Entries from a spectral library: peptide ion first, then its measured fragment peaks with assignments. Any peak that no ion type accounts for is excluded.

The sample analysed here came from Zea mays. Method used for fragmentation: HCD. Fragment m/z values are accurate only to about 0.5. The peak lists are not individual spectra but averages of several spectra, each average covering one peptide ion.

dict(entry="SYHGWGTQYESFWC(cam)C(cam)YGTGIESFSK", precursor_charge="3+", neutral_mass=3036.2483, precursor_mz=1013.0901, MZ=np.array([130.20,147.16,159.10,234.16,370.23,381.30,388.29,445.29,450.33,468.34,579.43,597.42,598.34,631.46,710.51,713.58,767.47,768.44,771.56,789.48,868.48,899.52,917.51,918.40,925.56,926.52,1080.47,1088.64,1089.60,1166.73,1209.67,1210.61,1248.70,1249.73,1278.61,1296.57,1408.75,1409.69,1425.72,1443.69]), rel_int=np.array([36,35,100,46,19,34,25,20,24,66,21,55,26,30,19,21,55,33,20,22,41,24,46,25,92,35,20,67,39,35,36,21,62,38,26,28,44,44,26,24]), label=["y(1)-17","y(1)","imm W","y(2)","b(3)-18","y(3)","b(3)","b(4)","y(4)-18","y(4)","y(5)-18","y(5)","y(5) iso1","b(5)","y(6)","b(12)-18^2","y(7)","y(7) iso1","b(7)-18","b(7)","y(8)","b(8)-18","b(8)","b(8) iso1","y(9)","y(9) iso1","b(9)","y(10)","y(10) iso1","y(19)-18^2","b(10)","b(10) iso1","y(11)","y(11) iso1","b(11)-18","b(11)","y(12)","y(12) iso1","b(12)-18","b(12)"])
Conf.: 0.99

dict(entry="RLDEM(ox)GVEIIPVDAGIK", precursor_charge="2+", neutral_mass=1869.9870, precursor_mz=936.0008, MZ=np.array([129.16,147.06,243.12,260.13,317.12,357.11,385.13,386.17,388.22,389.23,503.26,514.19,602.33,699.36,812.48,817.30,946.39,947.43,1059.48,1060.50,1172.57,1173.57,1483.74,1484.72]), rel_int=np.array([54,64,32,18,29,13,49,11,92,18,26,14,12,100,12,14,33,14,32,26,81,67,20,22]), label=["a(1) or y(1)-18","y(1)","y(2)-17","y(2)","y(3)","a(3)","b(3)","b(3) iso1","y(4)","y(4) iso1","y(5)","b(4)","y(6)","y(7)","y(8)","b(7)","b(8)","b(8) iso1","b(9)","b(9) iso1","b(10)","b(10) iso1","b(13)","b(13) iso1"])
Conf.: 0.99

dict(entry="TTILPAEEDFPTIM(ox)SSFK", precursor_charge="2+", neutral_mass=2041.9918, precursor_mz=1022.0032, MZ=np.array([147.18,175.16,185.13,203.16,294.18,298.20,316.22,381.23,401.29,411.32,429.34,468.33,615.41,616.41,728.51,808.21,829.61,926.55,927.58,1073.60,1074.61,1188.62,1189.64,1317.70,1318.74,1446.73,1447.79,1517.81,1518.80,1614.87,1615.82]), rel_int=np.array([6,9,25,19,5,100,26,5,5,7,7,10,14,6,5,25,4,41,19,18,12,9,7,9,7,8,6,5,5,28,28]), label=["y(1)","a(2)","b(2)-18","b(2)","y(2)","b(3)-18","b(3)","y(3)","a(4)","b(4)-18","b(4)","y(4)","y(5)","y(5) iso1","y(6)","y(14)^2","y(7)","y(8)","y(8) iso1","y(9)","y(9) iso1","y(10)","y(10) iso1","y(11)","y(11) iso1","y(12)","y(12) iso1","y(13)","y(13) iso1","y(14)","y(14) iso1"])
Conf.: 0.99